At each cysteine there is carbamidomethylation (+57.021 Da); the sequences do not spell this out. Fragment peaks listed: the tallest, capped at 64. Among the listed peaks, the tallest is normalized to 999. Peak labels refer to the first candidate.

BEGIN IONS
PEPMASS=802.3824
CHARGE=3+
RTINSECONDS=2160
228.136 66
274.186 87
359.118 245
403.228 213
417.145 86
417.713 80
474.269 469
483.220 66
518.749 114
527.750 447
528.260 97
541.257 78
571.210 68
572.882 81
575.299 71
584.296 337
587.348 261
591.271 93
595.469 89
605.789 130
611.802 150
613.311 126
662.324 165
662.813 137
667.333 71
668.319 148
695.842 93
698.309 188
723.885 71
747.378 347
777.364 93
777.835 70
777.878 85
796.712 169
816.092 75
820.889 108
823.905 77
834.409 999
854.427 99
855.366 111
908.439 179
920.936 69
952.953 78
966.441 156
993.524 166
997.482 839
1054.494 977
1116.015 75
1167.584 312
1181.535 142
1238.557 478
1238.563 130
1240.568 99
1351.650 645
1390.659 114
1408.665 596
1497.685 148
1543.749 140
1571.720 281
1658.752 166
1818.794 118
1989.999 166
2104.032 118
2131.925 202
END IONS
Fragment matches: 274.186 = y(2)+ +VR, 403.228 = y(3)+ +E, 474.269 = y(4)+ +A, 587.348 = y(5)+ +L, 747.378 = y(6)+ +C, 834.409 = y(7)+ +S, 417.713 = y(7)++, 997.482 = y(8)+ +Y, 1054.494 = y(9)+ +G, 527.750 = y(9)++, 1167.584 = y(10)+ +L, 584.296 = y(10)++, 1497.685 = y(14)+, 854.427 = y(16)++ +PI, 1989.999 = y(19)+ +PGK, 2104.032 = y(21)+ +GG, 359.118 = b(4)+, 698.309 = b(8)+, 908.439 = b(10)+ +PI, 1181.535 = b(13)+ +SEG, 591.271 = b(13)++, 1238.563 = b(14)+ +G, 1351.650 = b(15)+ +L, 1408.665 = b(16)+ +G, 1571.720 = b(17)+ +Y, 1658.752 = b(18)+ +S, 1818.794 = b(19)+ +C, 966.441 = b(20)++ +L, 2131.925 = b(22)+ +AE, 1116.015 = b(23)++ +V, 518.749 = y(9)-H2O++, 1390.659 = b(16)-H2O+, 695.842 = b(16)-H2O++, 820.889 = b(18)-H2O++, 796.712 = parent-NH3+++, 541.257 = int. PISEGG
Leading candidate: DADGGPGKPISEGGLGYSCLAEVR
Reliability: very strong
Modified residues: only the fixed ones
Formula: C101H161N29O37S
Theoretical neutral mass: 2404.1329 Da
Precursor error: -3.1 ppm
Explained intensity: 76%
Bond coverage: 16 of 23
Precursor neutral mass: 2404.125 Da

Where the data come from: The sample under study is from Caulobacter vibrioides NA1000. Sample details: strain: NA1000; medium: PYE. Protease used: trypsin. The mass spectrometer was timsTOF Pro.